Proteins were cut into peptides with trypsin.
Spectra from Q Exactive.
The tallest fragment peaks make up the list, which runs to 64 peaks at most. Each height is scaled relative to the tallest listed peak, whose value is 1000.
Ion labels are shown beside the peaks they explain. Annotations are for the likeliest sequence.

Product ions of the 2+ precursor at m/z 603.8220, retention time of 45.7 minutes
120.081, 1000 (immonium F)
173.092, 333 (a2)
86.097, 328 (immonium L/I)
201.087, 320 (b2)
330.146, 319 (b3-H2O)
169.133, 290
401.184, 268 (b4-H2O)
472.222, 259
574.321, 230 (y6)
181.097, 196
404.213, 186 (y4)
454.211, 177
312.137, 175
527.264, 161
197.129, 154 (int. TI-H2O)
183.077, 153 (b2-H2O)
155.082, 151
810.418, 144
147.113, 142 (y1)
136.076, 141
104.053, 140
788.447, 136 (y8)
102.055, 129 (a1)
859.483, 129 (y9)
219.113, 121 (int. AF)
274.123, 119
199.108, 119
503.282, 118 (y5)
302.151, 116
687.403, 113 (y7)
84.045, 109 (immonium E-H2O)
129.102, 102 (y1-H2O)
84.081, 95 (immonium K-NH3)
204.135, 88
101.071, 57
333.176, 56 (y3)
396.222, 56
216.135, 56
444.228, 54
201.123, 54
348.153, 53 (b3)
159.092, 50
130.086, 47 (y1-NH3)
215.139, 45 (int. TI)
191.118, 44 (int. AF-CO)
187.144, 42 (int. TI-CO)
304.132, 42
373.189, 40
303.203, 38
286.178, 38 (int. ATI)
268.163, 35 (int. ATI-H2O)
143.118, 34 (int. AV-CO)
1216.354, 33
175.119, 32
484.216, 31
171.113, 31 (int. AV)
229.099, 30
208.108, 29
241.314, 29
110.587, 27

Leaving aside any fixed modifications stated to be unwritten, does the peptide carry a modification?
None.

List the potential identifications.
EAFATIAVAADK (0.99)